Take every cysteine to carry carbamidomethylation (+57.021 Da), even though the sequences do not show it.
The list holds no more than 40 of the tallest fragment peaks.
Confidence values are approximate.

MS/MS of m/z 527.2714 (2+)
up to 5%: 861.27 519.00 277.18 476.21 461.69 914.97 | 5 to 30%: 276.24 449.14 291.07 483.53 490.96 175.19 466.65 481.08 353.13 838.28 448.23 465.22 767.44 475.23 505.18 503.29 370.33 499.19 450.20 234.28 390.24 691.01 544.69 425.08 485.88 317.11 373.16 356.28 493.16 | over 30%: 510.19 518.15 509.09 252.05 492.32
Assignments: y1+ (175.19); y4++ (252.05); y2+ (276.24); b4-H2O+ (370.33); y4+ (503.29); prec-H2O++ (518.15); y6+ (767.44); y7+ (838.28)
First choice: NTATYNLTR
Probability: 0.60
Next best: none

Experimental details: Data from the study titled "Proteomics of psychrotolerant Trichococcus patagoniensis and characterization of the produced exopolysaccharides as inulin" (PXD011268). The sample under study is from Trichococcus patagoniensis. Sample details: strain: DSM 18806T; material: cells; treatment: growth at 30 °C; extract: French press lysate, in-gel tryptic digest; fraction: gel slice a. Protein digestion was performed with trypsin. Mass spectrometer LTQ Orbitrap, fragmentation CID. Fragment tolerance: 0.5 m/z.